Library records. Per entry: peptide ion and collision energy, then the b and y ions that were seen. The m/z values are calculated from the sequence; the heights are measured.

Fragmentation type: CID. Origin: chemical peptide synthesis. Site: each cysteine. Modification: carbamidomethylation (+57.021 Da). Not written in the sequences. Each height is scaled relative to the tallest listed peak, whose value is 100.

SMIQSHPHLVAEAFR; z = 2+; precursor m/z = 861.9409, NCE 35
mz[1039.568]=100 "y9", mz[684.313]=13 "b6", mz[1176.627]=12 "y10", mz[1263.659]=11 "y11", mz[752.905]=10 "y13++", mz[692.373]=8 "y6",
mz[593.304]=8 "y5", mz[1130.578]=7 "b10", mz[805.457]=7 "y7", mz[942.516]=7 "y8", mz[1330.657]=6 "b12", mz[1031.509]=5 "b9",
mz[393.224]=4 "y3", mz[1391.718]=3 "y12", mz[918.425]=3 "b8", mz[696.363]=3 "y12++", mz[632.333]=3 "y11++", mz[1201.615]=2 "b11",
mz[1548.763]=2 "b14", mz[522.267]=2 "y4", mz[520.288]=2 "y9++", mz[547.254]=2 "b5", mz[1401.694]=1 "b13", mz[588.817]=1 "y10++",
mz[701.351]=1 "b13++", mz[818.425]=1 "y14++", mz[460.222]=1 "b4", mz[332.164]=1 "b3", mz[781.366]=1 "b7", mz[471.761]=1 "y8++",
mz[322.187]=1 "y2", mz[774.885]=1 "b14++", mz[601.311]=1 "b11++", mz[1504.802]=1 "y13", mz[565.792]=1 "b10++", mz[391.187]=1 "b7++",
mz[516.258]=1 "b9++", mz[403.232]=1 "y7++"

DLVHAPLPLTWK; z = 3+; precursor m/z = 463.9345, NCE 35
mz[322.692]=100 "y5++", mz[644.377]=45 "y5", mz[373.713]=37 "b7++", mz[746.420]=35 "b7", mz[581.343]=23 "y10++", mz[422.240]=15 "b8++",
mz[434.240]=8 "y3", mz[547.324]=8 "y4", mz[633.336]=5 "b6", mz[229.118]=4 "b2", mz[478.782]=3 "b9++", mz[529.306]=2 "b10++",
mz[536.283]=2 "b5", mz[427.760]=1 "y7++", mz[531.808]=1 "y9++", mz[333.192]=1 "y2", mz[757.461]=1 "y6", mz[379.234]=1 "y6++",
mz[854.513]=1 "y7", mz[925.551]=1 "y8", mz[328.187]=1 "b3", mz[147.113]=1 "y1", mz[268.645]=1 "b5++", mz[622.345]=1 "b11++",
mz[233.126]=1 "b4++", mz[217.624]=1 "y3++", mz[637.885]=1 "y11++", mz[956.556]=1 "b9", mz[1057.604]=1 "b10", mz[843.472]=1 "b8",
mz[167.100]=1 "y2++", mz[465.246]=1 "b4"

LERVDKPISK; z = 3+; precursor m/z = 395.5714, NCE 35
mz[444.282]=100 "y4", mz[613.330]=60 "b5", mz[222.644]=56 "y4++", mz[536.311]=52 "y9++", mz[471.790]=43 "y8++", mz[371.216]=42 "b6++",
mz[741.425]=27 "b6", mz[519.801]=27 "b9++", mz[234.145]=21 "y2", mz[286.692]=19 "y5++", mz[347.229]=13 "y3", mz[476.285]=12 "b8++",
mz[243.134]=11 "b2", mz[147.113]=8 "y1", mz[498.303]=8 "b4", mz[419.743]=6 "b7++", mz[307.169]=6 "b5++", mz[572.377]=5 "y5",
mz[399.235]=4 "b3", mz[344.205]=3 "y6++", mz[687.404]=1 "y6", mz[200.121]=1 "b3++", mz[838.478]=1 "b7", mz[786.472]=1 "y7",
mz[249.655]=1 "b4++"

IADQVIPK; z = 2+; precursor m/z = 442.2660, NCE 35
mz[244.166]=100 "y2", mz[640.366]=92 "b6", mz[699.404]=76 "y6", mz[527.282]=25 "b5", mz[770.441]=23 "y7", mz[357.250]=20 "y3",
mz[185.128]=20 "b2", mz[584.377]=8 "y5", mz[300.155]=6 "b3", mz[456.318]=6 "y4", mz[737.419]=5 "b7", mz[428.214]=5 "b4",
mz[147.113]=4 "y1", mz[350.205]=3 "y6++", mz[385.724]=2 "y7++"

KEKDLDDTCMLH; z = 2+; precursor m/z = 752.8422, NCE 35
mz[1349.608]=100 "b11", mz[675.307]=78 "b11++", mz[729.378]=73 "b6", mz[661.280]=33 "y5", mz[624.273]=28 "y10++", mz[844.405]=24 "b7",
mz[1004.418]=23 "y8", mz[1247.539]=21 "y10", mz[1376.582]=21 "y11", mz[776.307]=19 "y6", mz[553.245]=19 "b9++", mz[891.333]=19 "y7",
mz[1119.445]=18 "y9", mz[501.267]=15 "b4", mz[1236.524]=14 "b10", mz[269.161]=13 "y2", mz[258.145]=10 "b2", mz[945.452]=10 "b8",
mz[618.765]=10 "b10++", mz[386.240]=10 "b3", mz[614.351]=9 "b5", mz[473.230]=6 "b8++", mz[1105.483]=6 "b9", mz[560.226]=5 "y9++",
mz[560.232]=5 "y4", mz[422.706]=4 "b7++", mz[446.170]=1 "y7++", mz[400.201]=1 "y3"

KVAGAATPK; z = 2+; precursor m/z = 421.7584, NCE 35
mz[615.346]=100 "y7", mz[714.414]=95 "y8", mz[416.250]=93 "y4", mz[544.309]=33 "y6", mz[244.147]=25 "y5++", mz[244.166]=25 "y2",
mz[356.229]=19 "b4", mz[228.171]=18 "b2", mz[345.213]=13 "y3", mz[696.404]=12 "b8", mz[599.351]=10 "b7", mz[272.658]=10 "y6++",
mz[357.711]=10 "y8++", mz[427.266]=9 "b5", mz[487.287]=9 "y5", mz[348.706]=8 "b8++", mz[147.113]=7 "y1", mz[214.137]=6 "b5++",
mz[300.179]=6 "b7++", mz[299.208]=3 "b3"

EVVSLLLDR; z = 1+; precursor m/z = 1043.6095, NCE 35
mz[914.567]=100 "y8", mz[641.387]=17 "b6", mz[716.430]=15 "y6", mz[629.398]=14 "y5", mz[516.314]=14 "y4", mz[528.303]=14 "b5",
mz[754.471]=12 "b7", mz[815.499]=12 "y7", mz[403.230]=7 "y3", mz[415.219]=4 "b4", mz[869.498]=3 "b8", mz[328.187]=1 "b3",
mz[290.146]=1 "y2"

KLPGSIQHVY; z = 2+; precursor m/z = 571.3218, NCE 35
mz[480.785]=100 "b9++", mz[900.457]=77 "y8", mz[450.732]=47 "y8++", mz[431.251]=22 "b8++", mz[507.274]=16 "y9++", mz[960.562]=13 "b9",
mz[242.150]=12 "b5++", mz[242.186]=12 "b2", mz[861.494]=12 "b8", mz[1013.541]=8 "y9", mz[182.081]=8 "y1", mz[724.435]=6 "b7",
mz[281.150]=5 "y2", mz[418.208]=5 "y3", mz[803.405]=3 "y7", mz[483.293]=3 "b5", mz[546.267]=2 "y4", mz[596.377]=2 "b6",
mz[746.383]=2 "y6", mz[659.351]=1 "y5", mz[396.261]=1 "b4", mz[339.239]=1 "b3", mz[330.179]=1 "y5++", mz[362.721]=1 "b7++"

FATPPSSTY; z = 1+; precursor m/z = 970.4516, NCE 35
mz[651.298]=100 "y6", mz[752.346]=27 "y7", mz[789.378]=11 "b8", mz[688.330]=9 "b7", mz[554.246]=3 "y5", mz[601.298]=2 "b6",
mz[514.266]=1 "b5", mz[823.383]=1 "y8", mz[417.213]=1 "b4", mz[370.161]=1 "y3", mz[457.193]=1 "y4", mz[320.160]=1 "b3",
mz[283.129]=1 "y2"